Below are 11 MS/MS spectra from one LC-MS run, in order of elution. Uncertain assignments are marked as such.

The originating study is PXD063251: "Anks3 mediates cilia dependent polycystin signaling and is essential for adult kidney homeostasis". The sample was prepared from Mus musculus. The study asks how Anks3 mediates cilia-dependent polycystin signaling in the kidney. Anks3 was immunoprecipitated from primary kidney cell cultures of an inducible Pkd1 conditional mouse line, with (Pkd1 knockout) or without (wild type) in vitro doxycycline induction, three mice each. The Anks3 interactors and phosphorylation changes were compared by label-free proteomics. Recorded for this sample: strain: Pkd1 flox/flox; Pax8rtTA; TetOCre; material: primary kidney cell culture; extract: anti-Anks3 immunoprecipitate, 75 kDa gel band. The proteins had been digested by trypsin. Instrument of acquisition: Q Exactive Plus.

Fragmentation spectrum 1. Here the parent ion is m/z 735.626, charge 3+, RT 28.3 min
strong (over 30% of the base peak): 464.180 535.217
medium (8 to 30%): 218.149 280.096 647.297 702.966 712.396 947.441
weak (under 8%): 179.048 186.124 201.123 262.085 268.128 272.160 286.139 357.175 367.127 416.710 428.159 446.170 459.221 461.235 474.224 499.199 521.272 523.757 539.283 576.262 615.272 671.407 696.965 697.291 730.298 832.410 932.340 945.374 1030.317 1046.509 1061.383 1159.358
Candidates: {"KGTGDC[Carbamidomethyl]S[Phospho]DEEVDGKADGADAK": 0.95}
PTMs: carbamidomethylation on C6 and phosphorylation on S7
Elemental formula: C82H134N25O42PS
Calculated mass: 2203.8577 Da
Bonds covered: 10 of 20
Annotated peaks: 186.124 b2 | 201.123 y2-NH3 | 218.149 y2 | 416.710 y9 2+ | 459.221 b5 | 461.235 y5 | 474.224 y10 2+ | 523.757 y11 2+ | 576.262 y6 | 647.297 y7 | 702.966 precursor-H3PO4 3+ | 832.410 y9 | 932.340 b9-H3PO4 | 945.374 b19-H3PO4 2+ | 947.441 y10 | 1030.317 b9 | 1046.509 y11 | 1061.383 b10-H3PO4 | 1159.358 b10

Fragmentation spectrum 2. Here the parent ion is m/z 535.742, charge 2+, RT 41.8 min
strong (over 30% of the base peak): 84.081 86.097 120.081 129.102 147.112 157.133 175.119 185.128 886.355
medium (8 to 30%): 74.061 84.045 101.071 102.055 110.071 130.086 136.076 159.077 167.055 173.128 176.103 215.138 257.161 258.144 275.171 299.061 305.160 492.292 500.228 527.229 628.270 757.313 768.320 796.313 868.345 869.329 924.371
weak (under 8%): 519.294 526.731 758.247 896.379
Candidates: {"ALEEAMEQK with a sodium ion in place of a proton (+21.982 Da) (unlocalised)": 0.90}
Annotated peaks: 84.045 Imm-E-H2O | 84.081 Imm-K-NH3 | 86.097 Imm-L/I | 101.071 Imm-Q | 102.055 Imm-E | 129.102 y1-H2O | 130.086 y1-NH3 | 147.112 y1 | 157.133 a2 | 185.128 b2 | 257.161 y2-H2O | 258.144 y2-NH3 | 275.171 y2 | 500.228 y8 2+ | 526.731 precursor-H2O 2+ | 527.229 precursor-NH3 2+ | 757.313 y6 | 768.320 a7 | 796.313 b7 | 868.345 y7-H2O | 869.329 y7-NH3 | 886.355 y7 | 896.379 a8 | 924.371 b8

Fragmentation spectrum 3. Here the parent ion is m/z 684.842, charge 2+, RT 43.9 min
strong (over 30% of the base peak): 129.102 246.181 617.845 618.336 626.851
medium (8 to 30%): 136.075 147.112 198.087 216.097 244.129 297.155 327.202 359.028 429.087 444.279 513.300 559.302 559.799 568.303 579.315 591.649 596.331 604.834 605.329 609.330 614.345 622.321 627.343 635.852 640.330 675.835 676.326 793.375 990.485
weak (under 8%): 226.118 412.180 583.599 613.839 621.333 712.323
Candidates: {"QSVDKVTS[Phospho]PTKV": 0.80, "QSVDKVT[Phospho]SPTKV": 0.05}
The fragments leave the site open.
Annotated peaks (top candidate): 198.087 b2-H2O | 216.097 b2 | 246.181 y2 | 297.155 b3-H2O | 327.202 PTK internal | 412.180 b4-H2O | 444.279 y4 | 513.300 y5-H3PO4 | 568.303 y10-H2O 2+ | 614.345 y6-H3PO4 | 635.852 precursor-H3PO4 2+ | 640.330 b6-NH3 | 675.835 precursor-H2O 2+ | 676.326 precursor-NH3 2+ | 712.323 y6 | 793.375 y7-H2O

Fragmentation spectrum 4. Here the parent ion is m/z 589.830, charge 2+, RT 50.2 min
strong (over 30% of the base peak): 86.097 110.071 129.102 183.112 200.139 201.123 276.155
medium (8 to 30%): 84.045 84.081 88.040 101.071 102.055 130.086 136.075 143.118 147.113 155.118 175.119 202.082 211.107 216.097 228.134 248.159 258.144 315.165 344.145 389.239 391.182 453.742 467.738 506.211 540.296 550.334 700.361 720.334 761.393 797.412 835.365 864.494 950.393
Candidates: {"VSQGKEPAHLL": 0.65, "LSRQFSALEK": 0.10}
Another sequence also explains some of the peaks.
Annotated peaks (top candidate): 84.045 Imm-E-H2O | 84.081 Imm-K-NH3 | 86.097 Imm-L/I | 101.071 Imm-Q | 102.055 Imm-E | 110.071 Imm-H | 315.165 b3 | 467.738 b9 2+ | 540.296 y10 2+ | 550.334 y5 | 797.412 b8 | 864.494 y8

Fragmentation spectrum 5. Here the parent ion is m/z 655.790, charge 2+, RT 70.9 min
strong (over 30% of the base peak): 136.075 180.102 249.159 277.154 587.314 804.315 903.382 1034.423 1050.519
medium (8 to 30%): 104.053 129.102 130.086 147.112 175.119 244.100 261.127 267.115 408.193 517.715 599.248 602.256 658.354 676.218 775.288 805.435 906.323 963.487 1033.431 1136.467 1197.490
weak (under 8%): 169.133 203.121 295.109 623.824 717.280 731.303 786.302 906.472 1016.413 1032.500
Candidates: {"LYMVSDASGSMK with a sodium ion in place of a proton (+21.982 Da) (unlocalised)": 0.90}
Annotated peaks: 104.053 Imm-M | 129.102 y1-H2O | 130.086 y1-NH3 | 136.075 Imm-Y | 147.112 y1 | 249.159 a2 | 261.127 y2-NH3 | 267.115 YM-CO internal | 277.154 b2 | 295.109 YM internal | 408.193 b3 | 517.715 y10 2+ | 599.248 y11 2+ | 717.280 y7 | 731.303 b6 | 786.302 y8-H2O | 804.315 y8 | 903.382 y9 | 1016.413 y10-H2O | 1033.431 b10 | 1034.423 y10 | 1197.490 y11

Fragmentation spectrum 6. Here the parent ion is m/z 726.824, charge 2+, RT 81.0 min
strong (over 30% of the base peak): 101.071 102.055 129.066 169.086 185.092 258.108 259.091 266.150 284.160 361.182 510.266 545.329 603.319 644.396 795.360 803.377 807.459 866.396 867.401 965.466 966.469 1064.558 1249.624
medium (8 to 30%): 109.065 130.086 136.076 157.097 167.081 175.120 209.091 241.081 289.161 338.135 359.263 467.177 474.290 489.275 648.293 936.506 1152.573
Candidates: {"EPEEFW[Dioxidation]NSLGGR": 0.40}
Annotated peaks: 102.055 a1 | 175.120 y1 | 209.091 b2-H2O | 289.161 y3 | 338.135 b3-H2O | 467.177 b4-H2O | 489.275 y5 | 603.319 y6 | 803.377 y7-H2O

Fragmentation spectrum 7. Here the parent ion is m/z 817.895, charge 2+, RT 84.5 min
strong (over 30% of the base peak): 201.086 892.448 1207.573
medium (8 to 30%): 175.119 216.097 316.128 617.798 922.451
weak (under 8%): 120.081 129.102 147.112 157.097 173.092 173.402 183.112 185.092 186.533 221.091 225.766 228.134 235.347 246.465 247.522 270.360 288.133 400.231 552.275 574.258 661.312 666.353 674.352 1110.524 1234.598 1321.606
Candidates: {"AELNPW[Dioxidation]PEYINTR": 0.90}
PTMs: dioxidation on W6
Elemental formula: C73H107N19O24
Calculated mass: 1633.7736 Da
Bonds covered: 7 of 12
Annotated peaks: 173.092 a2 | 175.119 y1 | 201.086 b2 | 216.097 NT internal | 228.134 LN internal | 288.133 PW[Dioxidation]-CO internal | 316.128 PW[Dioxidation] internal | 661.312 y10 2+ | 666.353 y5 | 892.448 y7 | 1110.524 y8 | 1207.573 y9 | 1321.606 y10

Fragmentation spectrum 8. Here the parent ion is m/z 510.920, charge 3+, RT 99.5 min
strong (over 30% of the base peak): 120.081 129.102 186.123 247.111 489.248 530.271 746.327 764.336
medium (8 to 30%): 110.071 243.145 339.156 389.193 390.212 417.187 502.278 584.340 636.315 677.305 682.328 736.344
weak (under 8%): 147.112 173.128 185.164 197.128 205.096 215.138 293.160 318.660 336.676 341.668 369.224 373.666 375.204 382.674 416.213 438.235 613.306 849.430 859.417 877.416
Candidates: {"EPAHLM[Oxidation]SLFGGKPM": 0.90}
PTMs: oxidation on M6
Elemental formula: C68H107N17O19S2
Calculated mass: 1529.7371 Da
Bonds covered: 4 of 13
Annotated peaks: 110.071 Imm-H | 120.081 Imm-F | 186.123 GK internal | 205.096 FG internal | 243.145 GGK internal | 247.111 y2 | 318.660 y6 2+ | 339.156 b6-H2O 2+ | 375.204 y3 | 382.674 b7-H2O 2+ | 390.212 FGGK internal | 417.187 b4-H2O | 489.248 y5 | 530.271 b5-H2O | 636.315 y6 | 677.305 b6-H2O | 764.336 b7-H2O | 877.416 b8-H2O

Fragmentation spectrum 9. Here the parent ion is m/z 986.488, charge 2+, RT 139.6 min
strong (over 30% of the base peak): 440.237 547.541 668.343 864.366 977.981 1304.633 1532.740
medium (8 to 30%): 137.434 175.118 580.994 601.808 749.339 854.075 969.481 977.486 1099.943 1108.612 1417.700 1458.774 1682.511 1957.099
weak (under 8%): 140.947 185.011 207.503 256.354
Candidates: {"LQQELDDLLVDLDHQR with a sodium ion in place of a proton (+21.982 Da) (unlocalised)": 0.40}
Annotated peaks: 175.118 y1 | 440.237 y3 | 668.343 y5 | 749.339 b6 | 864.366 b7 | 977.486 precursor-H2O 2+ | 977.981 precursor-NH3 2+ | 1108.612 y9 | 1304.633 b11 | 1417.700 b12 | 1532.740 b13

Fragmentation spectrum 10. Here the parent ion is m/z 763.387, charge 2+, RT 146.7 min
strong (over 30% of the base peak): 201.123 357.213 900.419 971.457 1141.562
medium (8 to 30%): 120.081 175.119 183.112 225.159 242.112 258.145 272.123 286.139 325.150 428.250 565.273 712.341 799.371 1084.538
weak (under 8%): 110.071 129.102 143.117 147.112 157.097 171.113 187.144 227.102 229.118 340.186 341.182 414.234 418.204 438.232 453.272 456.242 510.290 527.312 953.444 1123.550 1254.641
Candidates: {"VGN[Deamidated]LGLATSFFNER": 0.98}
PTMs: deamidation on N3
Elemental formula: C68H104N18O22
Calculated mass: 1524.7573 Da
Bonds covered: 11 of 13
Annotated peaks: 120.081 Imm-F | 129.102 a2 | 143.117 LG-CO internal | 157.097 b2 | 171.113 LG internal | 175.119 y1 | 201.123 N[Deamidated]L-CO internal | 229.118 N[Deamidated]L internal | 272.123 b3 | 286.139 GN[Deamidated]L internal | 418.204 y3 | 565.273 y4 | 712.341 y5 | 799.371 y6 | 900.419 y7 | 953.444 y8-H2O | 971.457 y8 | 1084.538 y9 | 1123.550 y10-H2O | 1141.562 y10 | 1254.641 y11

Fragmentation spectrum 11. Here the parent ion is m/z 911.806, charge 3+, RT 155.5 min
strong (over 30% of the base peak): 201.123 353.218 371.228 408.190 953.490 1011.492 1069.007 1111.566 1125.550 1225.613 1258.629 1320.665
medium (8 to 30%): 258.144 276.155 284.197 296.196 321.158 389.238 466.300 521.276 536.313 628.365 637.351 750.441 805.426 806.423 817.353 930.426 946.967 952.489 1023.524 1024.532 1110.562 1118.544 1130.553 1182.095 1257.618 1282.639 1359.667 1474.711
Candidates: {"GIISILDEEC[Propionamide]LRPGEATDLTFLEK": 0.70}
Annotated peaks: 201.123 IS internal | 258.144 y2-H2O | 276.155 y2 | 284.197 b3 | 353.218 b4-H2O | 371.228 b4 | 389.238 y3 | 466.300 b5-H2O | 536.313 y4 | 637.351 y5 | 750.441 y6 | 946.967 y16 2+ | 952.489 b9-H2O | 1011.492 y17 2+ | 1069.007 y18 2+ | 1125.550 y19 2+ | 1182.095 y20 2+ | 1225.613 y21 2+ | 1320.665 y12